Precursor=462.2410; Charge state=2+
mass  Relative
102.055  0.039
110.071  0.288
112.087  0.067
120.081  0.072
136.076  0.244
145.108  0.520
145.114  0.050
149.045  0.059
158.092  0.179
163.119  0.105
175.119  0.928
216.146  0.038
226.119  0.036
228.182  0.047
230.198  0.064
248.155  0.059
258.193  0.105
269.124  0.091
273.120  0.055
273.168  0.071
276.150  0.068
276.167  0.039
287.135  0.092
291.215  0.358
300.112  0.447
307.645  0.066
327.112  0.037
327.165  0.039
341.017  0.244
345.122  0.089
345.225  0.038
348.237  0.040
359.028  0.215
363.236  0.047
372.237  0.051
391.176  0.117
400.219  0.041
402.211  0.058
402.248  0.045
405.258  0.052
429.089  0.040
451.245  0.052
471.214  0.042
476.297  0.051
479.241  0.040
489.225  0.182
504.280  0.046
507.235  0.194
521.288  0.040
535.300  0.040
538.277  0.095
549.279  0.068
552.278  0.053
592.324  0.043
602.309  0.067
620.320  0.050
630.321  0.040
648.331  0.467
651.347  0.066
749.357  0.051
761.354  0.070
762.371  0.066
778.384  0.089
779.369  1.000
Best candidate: [+144.1021]-MGSSIER (prob. 0.98)
Mods: an iTRAQ 4-plex tag on the N-terminus; Elemental formula: C34[13C]3H66N11[15N]O13S; Calculated monoisotopic mass: 922.4664 Da; Explained intensity: 38%; Backbone bonds with an ion: 5 of 6; Precursor neutral mass: 922.467 Da
Peak annotations:
- 175.119: y1
- 145.108: cleaved tag
- 648.331: y6
- 507.235: b4
- 489.225: b4-H2O
- 158.092: y1-NH3
- 287.135: y2-NH3
- 276.150: b1
- 602.309: b5-H2O
- 112.087: immonium R-NH3
- 248.155: a1
- 749.357: b6
- 620.320: b5
- 504.280: y4
- 592.324: a5
- 400.219: y3-NH3
- 630.321: y6-H2O
- 479.241: a4
- 102.055: immonium E

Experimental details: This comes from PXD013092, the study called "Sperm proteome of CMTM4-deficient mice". The sample under study is from Mus musculus. Sample conditions: material: sperm; itraq mix: Cmtm4 knockout and wild type. Cleaved with trypsin. Mass spectrometer used: Q Exactive.